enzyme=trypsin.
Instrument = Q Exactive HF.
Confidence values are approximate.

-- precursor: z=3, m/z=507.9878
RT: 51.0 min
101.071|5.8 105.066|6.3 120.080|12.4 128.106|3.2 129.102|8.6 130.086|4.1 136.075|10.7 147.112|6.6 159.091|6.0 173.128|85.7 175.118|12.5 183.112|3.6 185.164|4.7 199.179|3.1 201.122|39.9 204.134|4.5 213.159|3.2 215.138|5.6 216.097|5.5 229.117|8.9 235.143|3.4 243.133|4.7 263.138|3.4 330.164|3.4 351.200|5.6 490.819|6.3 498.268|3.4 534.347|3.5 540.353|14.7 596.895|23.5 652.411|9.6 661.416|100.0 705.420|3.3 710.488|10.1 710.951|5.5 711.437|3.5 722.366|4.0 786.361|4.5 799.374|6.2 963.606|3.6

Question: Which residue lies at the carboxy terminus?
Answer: Arginine [R].

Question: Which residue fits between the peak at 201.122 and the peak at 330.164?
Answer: A difference of 129.042 is observed; it matches glutamate (E), residue mass 129.043.

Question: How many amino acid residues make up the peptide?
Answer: The peptide has 13 residues.

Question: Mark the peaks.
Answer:
| m/z | ion |
|---|---|
| 175.12 | y1 +R |
| 710.49 | y6 |
| 490.82 | y8^2 +NR |
| 540.35 | y9^2 +V |
| 596.90 | y10^2 +L |
| 661.42 | y11^2 +E |
| 710.95 | y12^2 +V |
| 201.12 | b2 +TV |
| 330.16 | b3 +E |
| 963.61 | y8-17 |
| 652.41 | y11-18^2 |
| 183.11 | b2-18 |
| 173.13 | a2 |
| 185.16 | int. LV-28 |
| 213.16 | int. LV |
| 215.14 | int. EL-28 |
| 229.12 | int. VE |
| 243.13 | int. EL |

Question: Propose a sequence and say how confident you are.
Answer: TVELVNRPLLVLR
Confidence: very strong
Alternatives: none found

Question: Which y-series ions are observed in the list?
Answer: y1, y6, y8, y9, y10, y11 and y12.

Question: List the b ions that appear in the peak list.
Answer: b2 and b3.